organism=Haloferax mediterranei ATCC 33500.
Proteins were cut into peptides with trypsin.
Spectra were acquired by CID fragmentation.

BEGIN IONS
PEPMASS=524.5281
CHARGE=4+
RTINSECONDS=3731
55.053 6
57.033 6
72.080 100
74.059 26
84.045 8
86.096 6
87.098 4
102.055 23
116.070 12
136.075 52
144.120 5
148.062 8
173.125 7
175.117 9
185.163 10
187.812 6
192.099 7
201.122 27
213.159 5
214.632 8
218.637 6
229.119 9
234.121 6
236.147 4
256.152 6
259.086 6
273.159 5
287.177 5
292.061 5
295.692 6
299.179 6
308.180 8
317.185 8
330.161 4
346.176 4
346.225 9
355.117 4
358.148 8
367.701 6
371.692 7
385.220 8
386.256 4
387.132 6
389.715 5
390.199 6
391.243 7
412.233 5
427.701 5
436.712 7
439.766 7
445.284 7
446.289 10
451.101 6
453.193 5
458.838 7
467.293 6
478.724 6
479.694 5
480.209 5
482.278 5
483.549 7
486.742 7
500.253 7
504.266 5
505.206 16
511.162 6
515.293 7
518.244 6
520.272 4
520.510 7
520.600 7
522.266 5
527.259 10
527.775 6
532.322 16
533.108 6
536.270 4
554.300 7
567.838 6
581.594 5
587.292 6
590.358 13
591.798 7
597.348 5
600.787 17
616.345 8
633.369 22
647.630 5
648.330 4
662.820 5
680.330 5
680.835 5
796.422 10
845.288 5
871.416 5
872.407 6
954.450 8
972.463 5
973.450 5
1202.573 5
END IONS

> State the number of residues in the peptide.
The peptide has 17 residues.

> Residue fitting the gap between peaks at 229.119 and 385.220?
Subtraction gives 156.101, which matches the residue mass of arginine (R) (156.101).

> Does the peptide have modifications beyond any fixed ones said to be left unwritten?
Yes, modified as follows: carbamylation on K16.

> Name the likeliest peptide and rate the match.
{"VERIDEETVEVYTSVK(+43.01)R": "90%"}

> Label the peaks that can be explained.
72.080 is immonium V, 74.059 is immonium T, 84.045 is immonium E-H2O, 86.096 is immonium L/I, 102.055 is immonium E, 136.075 is immonium Y, 175.117 is y(1), 201.122 is a(2), 214.632 is y(3)-NH3++, 229.119 is b(2), 308.180 is y(5)-H2O++, 317.185 is y(5)++, 346.225 is y(2), 371.692 is b(6)++, 385.220 is b(3), 389.715 is y(6)-H2O++, 390.199 is y(6)-NH3++, 427.701 is b(7)-NH3++, 445.284 is y(3), 486.742 is b(8)++, 504.266 is y(8)-NH3++, 515.293 is y(4)-NH3, 520.272 is precursor-NH3++++, 527.259 is b(9)-H2O++, 532.322 is y(4), 536.270 is b(9)++, 600.787 is b(10)++, 616.345 is y(5)-NH3, 633.369 is y(5), 796.422 is y(6), 871.416 is b(7), 954.450 is b(8)-H2O, 972.463 is b(8)

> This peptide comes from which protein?
Nitrous-oxide reductase (nosZ, I3R9L6), residues 567 to 583.

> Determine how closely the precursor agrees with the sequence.
Theoretical m/z 524.5221; mass error +11.4 ppm.